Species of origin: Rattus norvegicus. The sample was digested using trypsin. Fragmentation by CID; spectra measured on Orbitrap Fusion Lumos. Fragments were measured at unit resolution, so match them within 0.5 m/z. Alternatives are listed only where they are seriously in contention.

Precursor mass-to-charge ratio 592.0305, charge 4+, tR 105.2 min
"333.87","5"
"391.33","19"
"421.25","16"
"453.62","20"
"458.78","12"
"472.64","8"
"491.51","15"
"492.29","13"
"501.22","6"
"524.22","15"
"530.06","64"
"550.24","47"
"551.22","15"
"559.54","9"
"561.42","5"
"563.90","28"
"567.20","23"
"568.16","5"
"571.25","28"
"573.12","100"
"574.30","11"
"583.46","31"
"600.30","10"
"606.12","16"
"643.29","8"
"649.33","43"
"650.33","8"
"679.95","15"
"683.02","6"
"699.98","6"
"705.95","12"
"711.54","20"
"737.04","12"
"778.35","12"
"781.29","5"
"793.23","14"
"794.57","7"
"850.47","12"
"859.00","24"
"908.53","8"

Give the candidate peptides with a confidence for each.
- [+42.0106]-AHYHDDYGK[+229.1629]NDEVEFVR, probability 99%

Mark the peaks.
b5++ at 333.87, b6++ at 391.33, y3+ at 421.25, b7++ at 472.64, b8++ at 501.22, b11+++ at 530.06, y4+ at 550.24, b12+++ at 573.12, y5+ at 649.33, y5+ iso1 at 650.33, b9++ at 679.95, y9++ at 683.02, y15+++ at 705.95, y10++ at 711.54, b10++ at 737.04, y6+ at 778.35, b6+ at 781.29, y11++ at 793.23, b11++ at 794.57, b12++ at 859.00, b13++ at 908.53

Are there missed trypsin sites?
The peptide has 1, after K9.

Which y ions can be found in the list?
y3, y4, y5, y6, y9, y10, y11 and y15.